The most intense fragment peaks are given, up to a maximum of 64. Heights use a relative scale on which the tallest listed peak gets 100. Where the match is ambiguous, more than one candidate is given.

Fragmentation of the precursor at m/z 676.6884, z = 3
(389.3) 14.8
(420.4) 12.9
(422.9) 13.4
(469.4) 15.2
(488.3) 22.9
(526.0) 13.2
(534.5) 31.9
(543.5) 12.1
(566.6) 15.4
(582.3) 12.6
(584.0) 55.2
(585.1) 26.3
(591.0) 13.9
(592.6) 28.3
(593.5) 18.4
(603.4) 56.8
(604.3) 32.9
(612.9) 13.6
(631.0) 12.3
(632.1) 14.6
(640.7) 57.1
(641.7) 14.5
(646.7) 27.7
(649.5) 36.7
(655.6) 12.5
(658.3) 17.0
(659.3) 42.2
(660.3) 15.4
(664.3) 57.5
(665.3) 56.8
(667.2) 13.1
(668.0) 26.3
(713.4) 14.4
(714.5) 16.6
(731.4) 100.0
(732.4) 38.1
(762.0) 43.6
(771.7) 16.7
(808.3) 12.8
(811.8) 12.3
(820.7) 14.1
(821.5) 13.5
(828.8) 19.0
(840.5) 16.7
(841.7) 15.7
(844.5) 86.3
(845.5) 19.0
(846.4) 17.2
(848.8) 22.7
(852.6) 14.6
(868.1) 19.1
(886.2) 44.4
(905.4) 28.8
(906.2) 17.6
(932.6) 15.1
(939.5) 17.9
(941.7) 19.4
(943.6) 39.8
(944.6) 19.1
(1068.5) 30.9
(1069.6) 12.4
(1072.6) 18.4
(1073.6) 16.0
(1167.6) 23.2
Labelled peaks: 389.3 [y3+]; 488.3 [y4+]; 603.4 [y5+]; 731.4 [y6+]; 844.5 [y7+]; 422.9 [y7++]; 943.6 [y8+]; 1072.6 [y9+]; 828.8 [y14++]; 886.2 [y15++]; 543.5 [b9++]; 649.5 [b11++]; 820.7 [b14++]; 762.0 [b13-H2O++]; 868.1 [b15-H2O++]; 932.6 [b16-H2O++]; 713.4 [b12++ or y6-H2O+]; 941.7 [b16++ or y16-H2O++]; 732.4 [y6+ M+1]; 845.5 [y7+ M+1]; 944.6 [y8+ M+1]
Sequences that fit:
- QEDINKEVEVLQDVIEK 99%
Molecular formula: C87H146N22O33
Bonds covered: 9 of 16
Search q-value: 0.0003
Source protein: Chromosome partition protein Smc (smc, A0AB74R098)
Protein positions: 269-285
Protein's organism: Clostridioides difficile
Precursor neutral mass: 2027.043 Da
Residues whose order the peaks leave open: Q1-E2, I4-V8, I15-K17

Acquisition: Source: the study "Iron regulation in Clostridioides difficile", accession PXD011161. Organism: Clostridioides difficile 050-P50-2011. Experimental condition: material: cells (cytoplasmic proteome); genotype: wild type; treatment: low iron; dose: 0.2 µM iron; time: exponential growth phase; medium: Clostridium difficile minimal medium (CDMM). The proteins had been digested by trypsin. Spectra were recorded on LTQ Orbitrap Elite using CID fragmentation. Fragment m/z values are accurate only to about 0.5.